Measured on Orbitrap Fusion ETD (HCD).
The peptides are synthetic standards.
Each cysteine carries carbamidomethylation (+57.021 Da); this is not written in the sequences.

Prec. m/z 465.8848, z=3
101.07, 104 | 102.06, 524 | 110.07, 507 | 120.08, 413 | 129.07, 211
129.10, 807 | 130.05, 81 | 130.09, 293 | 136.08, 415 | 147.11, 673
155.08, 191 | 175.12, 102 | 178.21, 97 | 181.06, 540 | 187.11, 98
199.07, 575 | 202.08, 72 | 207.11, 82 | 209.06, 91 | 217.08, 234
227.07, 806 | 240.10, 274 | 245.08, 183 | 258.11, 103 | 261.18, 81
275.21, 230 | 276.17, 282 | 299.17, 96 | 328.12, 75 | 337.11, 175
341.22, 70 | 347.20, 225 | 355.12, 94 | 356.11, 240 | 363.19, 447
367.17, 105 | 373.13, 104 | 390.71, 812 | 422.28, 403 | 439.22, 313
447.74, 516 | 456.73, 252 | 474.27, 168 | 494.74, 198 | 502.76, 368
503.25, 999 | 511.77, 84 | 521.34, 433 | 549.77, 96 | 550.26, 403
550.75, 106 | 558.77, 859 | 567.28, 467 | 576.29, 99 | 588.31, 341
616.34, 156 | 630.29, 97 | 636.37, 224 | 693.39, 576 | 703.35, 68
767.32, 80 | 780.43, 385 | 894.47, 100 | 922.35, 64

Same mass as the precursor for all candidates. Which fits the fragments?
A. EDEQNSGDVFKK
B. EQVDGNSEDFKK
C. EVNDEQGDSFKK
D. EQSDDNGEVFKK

The answer is A. b and y ions matched: 15 for A, 4 for B, 3 for C and 6 for D.

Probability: 0.99
Peak labels: 101.07 (imm(Q)), 102.06 (a_1), 120.08 (imm(F)), 129.10 (y_1-H2O), 130.09 (y_1-NH3), 147.11 (y_1), 202.08 (int(NS)), 217.08 (a_2), 227.07 (b_2-H2O), 240.10 (int(EQ-H2O)), 245.08 (b_2), 258.11 (int(EQ)), 261.18 (y_4++), 275.21 (y_2), 276.17 (int(FK)), 347.20 (y_6++), 355.12 (int(DEQ-H2O)), 356.11 (b_3-H2O), 373.13 (int(DEQ)), 390.71 (y_7++), 422.28 (y_3), 439.22 (y_8-NH3++), 447.74 (y_8++), 502.76 (y_9-H2O++), 503.25 (y_9-NH3++), 511.77 (y_9++), 521.34 (y_4), 567.28 (y_10-H2O++), 576.29 (y_10++), 636.37 (y_5), 693.39 (y_6), 780.43 (y_7), 894.47 (y_8)